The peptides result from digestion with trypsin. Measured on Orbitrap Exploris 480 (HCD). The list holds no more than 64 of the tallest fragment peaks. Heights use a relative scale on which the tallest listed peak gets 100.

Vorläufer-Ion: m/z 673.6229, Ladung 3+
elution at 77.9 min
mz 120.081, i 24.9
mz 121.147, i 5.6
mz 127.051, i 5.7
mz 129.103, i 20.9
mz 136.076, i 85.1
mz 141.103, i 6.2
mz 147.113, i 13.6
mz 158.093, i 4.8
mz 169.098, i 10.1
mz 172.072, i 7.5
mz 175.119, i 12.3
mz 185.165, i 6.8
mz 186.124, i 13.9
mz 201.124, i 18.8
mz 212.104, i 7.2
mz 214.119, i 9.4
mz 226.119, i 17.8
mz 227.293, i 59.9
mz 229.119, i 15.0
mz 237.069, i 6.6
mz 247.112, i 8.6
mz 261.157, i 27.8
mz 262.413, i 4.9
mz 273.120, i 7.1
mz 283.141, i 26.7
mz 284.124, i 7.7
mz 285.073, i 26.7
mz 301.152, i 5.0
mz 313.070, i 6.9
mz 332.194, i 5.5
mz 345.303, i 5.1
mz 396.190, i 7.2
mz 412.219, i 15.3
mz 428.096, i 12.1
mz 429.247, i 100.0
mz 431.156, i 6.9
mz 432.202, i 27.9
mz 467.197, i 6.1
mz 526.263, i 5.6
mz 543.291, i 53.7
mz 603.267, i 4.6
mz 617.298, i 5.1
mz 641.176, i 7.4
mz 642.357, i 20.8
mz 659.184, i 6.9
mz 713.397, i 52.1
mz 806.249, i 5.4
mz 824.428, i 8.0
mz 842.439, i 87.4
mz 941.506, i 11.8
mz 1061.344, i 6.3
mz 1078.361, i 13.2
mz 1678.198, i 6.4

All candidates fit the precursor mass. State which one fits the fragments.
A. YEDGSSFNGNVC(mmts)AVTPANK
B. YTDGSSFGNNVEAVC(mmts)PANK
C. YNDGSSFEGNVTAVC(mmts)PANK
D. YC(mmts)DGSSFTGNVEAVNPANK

Option D: YC(mmts)DGSSFTGNVEAVNPANK. The counts of b and y ions that match are 5 for A, 4 for B, 4 for C and 14 for D.

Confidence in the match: 99%
Peak identities:
  120.08 imm. F
  129.10 y1-H2O
  136.08 imm. Y
  141.10 int(PA-CO)
  147.11 y1
  169.10 int(PA)
  172.07 int(GN)
  186.12 int(NV-CO)
  201.12 int(VE-CO)
  212.10 int(NP)
  214.12 int(NV)
  229.12 int(VE)
  261.16 y2
  273.12 int(TGN)
  283.14 int(NPA)
  285.07 a2
  313.07 b2
  332.19 y3
  412.22 y4-NH3
  428.10 b3
  429.25 y4
  526.26 y5-NH3
  543.29 y5
  641.18 b6-H2O
  642.36 y6
  659.18 b6
  713.40 y7
  806.25 b7
  824.43 y8-H2O
  842.44 y8
  941.51 y9
  1061.34 b10-NH3
  1078.36 b10